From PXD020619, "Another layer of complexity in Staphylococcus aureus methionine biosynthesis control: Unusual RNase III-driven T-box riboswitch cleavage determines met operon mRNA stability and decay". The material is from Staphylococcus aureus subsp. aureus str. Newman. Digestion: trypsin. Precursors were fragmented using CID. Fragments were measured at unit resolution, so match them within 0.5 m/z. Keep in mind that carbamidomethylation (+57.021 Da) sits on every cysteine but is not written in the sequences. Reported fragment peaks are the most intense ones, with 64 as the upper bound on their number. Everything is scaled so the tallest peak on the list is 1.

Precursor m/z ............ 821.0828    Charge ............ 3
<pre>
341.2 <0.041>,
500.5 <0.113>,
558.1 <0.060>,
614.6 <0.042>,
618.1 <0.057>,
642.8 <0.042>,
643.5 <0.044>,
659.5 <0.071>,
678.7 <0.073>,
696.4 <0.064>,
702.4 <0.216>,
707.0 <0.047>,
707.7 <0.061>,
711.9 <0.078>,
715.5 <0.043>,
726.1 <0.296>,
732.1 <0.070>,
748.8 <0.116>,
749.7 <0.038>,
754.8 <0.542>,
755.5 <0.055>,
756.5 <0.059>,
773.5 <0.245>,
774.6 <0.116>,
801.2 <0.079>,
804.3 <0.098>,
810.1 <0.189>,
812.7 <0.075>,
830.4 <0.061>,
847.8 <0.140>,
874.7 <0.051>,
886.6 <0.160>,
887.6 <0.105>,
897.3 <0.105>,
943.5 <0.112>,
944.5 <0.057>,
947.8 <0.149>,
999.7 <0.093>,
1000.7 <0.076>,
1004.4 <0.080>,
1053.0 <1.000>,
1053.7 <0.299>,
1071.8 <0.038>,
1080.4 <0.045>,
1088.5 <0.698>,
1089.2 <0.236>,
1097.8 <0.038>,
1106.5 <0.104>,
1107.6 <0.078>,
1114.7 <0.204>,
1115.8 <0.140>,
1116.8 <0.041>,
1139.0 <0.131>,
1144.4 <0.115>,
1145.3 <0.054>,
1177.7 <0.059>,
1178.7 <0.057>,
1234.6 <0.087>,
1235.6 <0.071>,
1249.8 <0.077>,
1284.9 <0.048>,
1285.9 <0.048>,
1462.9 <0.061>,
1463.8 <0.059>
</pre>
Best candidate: AEERNDDLYAGIDLINNKLER
Est. probability: 99%
PTMs: none; Share of listed intensity explained: 51%; Bonds covered: 13 of 20; Protein: Ribosome hibernation promotion factor (hpf, Q99VM3); Protein positions: 67-87; Species: Staphylococcus aureus; Neutral mass: 2460.227 Da; Order taken from the database: A1-E2, E3-D6, N17-E20
Fragment assignments:
500.5 y8++
558.1 y9++
614.6 y10++
618.1 b11++
659.5 y5
678.7 y12++
715.5 b6
732.1 b13++
748.8 y19-H2O+++ or y19-NH3+++
754.8 y19+++
755.5 y6-H2O
756.5 y6-NH3
773.5 y6
774.6 y6 isotope
830.4 b7
886.6 y7
887.6 y7 isotope
943.5 b8
944.5 b8 isotope
999.7 y8
1088.5 b9-H2O
1097.8 y9-NH3
1106.5 b9
1107.6 b9 isotope
1114.7 y9
1115.8 y9 isotope
1144.4 b20++
1177.7 b10
1234.6 b11
1235.6 b11 isotope
1284.9 y11
1285.9 y11 isotope
1462.9 b13
1463.8 b13 isotope